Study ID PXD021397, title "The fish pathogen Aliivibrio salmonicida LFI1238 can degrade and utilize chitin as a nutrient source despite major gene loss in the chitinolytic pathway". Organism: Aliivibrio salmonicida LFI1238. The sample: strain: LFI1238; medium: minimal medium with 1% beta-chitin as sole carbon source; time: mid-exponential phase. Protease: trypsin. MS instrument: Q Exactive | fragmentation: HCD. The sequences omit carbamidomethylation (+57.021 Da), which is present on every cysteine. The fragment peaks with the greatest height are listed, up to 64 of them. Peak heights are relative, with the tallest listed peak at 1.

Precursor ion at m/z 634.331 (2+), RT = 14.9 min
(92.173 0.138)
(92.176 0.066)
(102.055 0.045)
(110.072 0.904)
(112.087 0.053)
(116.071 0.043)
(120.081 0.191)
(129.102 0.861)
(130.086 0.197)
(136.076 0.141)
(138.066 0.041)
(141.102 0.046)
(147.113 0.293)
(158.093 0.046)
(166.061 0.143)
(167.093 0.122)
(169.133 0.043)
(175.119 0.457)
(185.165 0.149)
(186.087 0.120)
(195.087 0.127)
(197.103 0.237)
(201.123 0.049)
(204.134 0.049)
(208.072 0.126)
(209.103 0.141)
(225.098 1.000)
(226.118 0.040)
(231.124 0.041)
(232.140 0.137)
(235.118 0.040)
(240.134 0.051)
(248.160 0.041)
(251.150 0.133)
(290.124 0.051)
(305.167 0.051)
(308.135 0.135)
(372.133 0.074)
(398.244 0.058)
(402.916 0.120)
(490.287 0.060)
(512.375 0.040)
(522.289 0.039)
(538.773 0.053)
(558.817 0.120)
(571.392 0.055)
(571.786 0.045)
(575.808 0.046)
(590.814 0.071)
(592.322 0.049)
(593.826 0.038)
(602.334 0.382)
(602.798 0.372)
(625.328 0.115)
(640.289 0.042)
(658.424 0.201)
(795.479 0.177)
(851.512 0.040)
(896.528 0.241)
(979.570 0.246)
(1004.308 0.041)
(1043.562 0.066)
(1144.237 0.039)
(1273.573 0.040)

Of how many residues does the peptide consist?
Number of residues: 11.

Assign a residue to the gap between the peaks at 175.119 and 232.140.
The gap is 57.021, which matches glycine (G), residue mass 57.021.

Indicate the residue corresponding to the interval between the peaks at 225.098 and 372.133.
Gap 147.035: methionine (M) with oxidation, residue mass 147.035.

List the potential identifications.
SHM(ox)THSILLGR
Probability correct: 99%

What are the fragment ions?
175.119 y1, 232.140 y2, 571.392 y5, 658.424 y6, 795.479 y7, 398.244 y7^2+, 896.528 y8, 1043.562 y9, 522.289 y9^2+, 590.814 y10^2+, 225.098 b2, 372.133 b3, 158.093 y1-NH3, 979.570 y9-CH4SO, 490.287 y9-CH4SO^2+, 558.817 y10-CH4SO^2+, 308.135 b3-CH4SO, 197.103 a2, 602.334 prec-CH4SO^2+, 625.328 prec-H2O^2+, 201.123 internal-SI, 110.072 H immonium, 112.087 R-NH3 immonium

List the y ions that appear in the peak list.
y1, y2, y5, y6, y7, y8, y9 and y10.

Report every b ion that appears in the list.
b2 and b3.

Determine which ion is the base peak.
m/z: 225.098 | Ion: b2 | Description: the first 2 residues (SH), charge 1+

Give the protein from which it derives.
Lipoprotein (VSAL_I1883, B6EGI8), residues 226 to 236.